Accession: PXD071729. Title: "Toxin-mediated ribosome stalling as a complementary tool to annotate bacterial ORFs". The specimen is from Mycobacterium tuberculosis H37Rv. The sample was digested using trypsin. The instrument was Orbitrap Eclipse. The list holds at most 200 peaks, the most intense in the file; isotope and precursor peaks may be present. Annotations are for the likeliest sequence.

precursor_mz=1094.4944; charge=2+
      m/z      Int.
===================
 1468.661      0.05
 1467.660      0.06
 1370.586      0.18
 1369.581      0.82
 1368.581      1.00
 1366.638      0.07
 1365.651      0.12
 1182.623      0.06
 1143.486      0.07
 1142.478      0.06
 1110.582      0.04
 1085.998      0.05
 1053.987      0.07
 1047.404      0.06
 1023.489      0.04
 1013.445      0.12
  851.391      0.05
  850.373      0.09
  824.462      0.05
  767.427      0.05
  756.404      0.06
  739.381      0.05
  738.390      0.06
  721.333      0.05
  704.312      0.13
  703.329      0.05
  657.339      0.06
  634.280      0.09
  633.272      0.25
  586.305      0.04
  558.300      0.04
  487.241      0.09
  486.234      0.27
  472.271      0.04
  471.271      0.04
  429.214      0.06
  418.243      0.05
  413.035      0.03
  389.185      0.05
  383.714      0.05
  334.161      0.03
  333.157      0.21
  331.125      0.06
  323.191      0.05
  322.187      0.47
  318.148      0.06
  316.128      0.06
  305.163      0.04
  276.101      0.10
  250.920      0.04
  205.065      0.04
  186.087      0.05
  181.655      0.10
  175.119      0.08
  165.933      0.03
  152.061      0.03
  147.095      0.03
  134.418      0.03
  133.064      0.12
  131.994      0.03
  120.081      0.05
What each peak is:
120.081  immonium F
175.119  y1+
186.087  b2+
205.065  internal GM[+15.9949]
276.101  internal GM[+15.9949]A
305.163  a3+
316.128  b3-NH3+
318.148  internal LGM[+15.9949]
322.187  y2+
323.191  y2+ iso1
333.157  b3+
334.161  b3+ iso1
389.185  internal LGM[+15.9949]A
429.214  b4-NH3+
486.234  b5-NH3+
487.241  b5-NH3+ iso1
633.272  b6-NH3+
634.280  b6-NH3+ iso1
657.339  b7-CH4SO+
703.329  b7-H2O+
704.312  b7-NH3+
721.333  b7+
756.404  b8-CH4SO+
850.373  y9+
1013.445  y10+
1142.478  y11+
1143.486  y11+ iso1
1368.581  y13+
1369.581  y13+ iso1
1370.586  y13+ iso2
1467.660  y14+
1468.661  y14+ iso1
Possible sequences:
* QGFLGM[+15.9949]AVPEEYGGGGNADFR, 90%
Calculated monoisotopic mass: 2186.9691 Da
Share of listed intensity explained: 76%
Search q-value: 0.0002
Measured neutral mass: 2186.974 Da
Order taken from the database: Q1-G2, L4-A7, P9-E10, G13-D19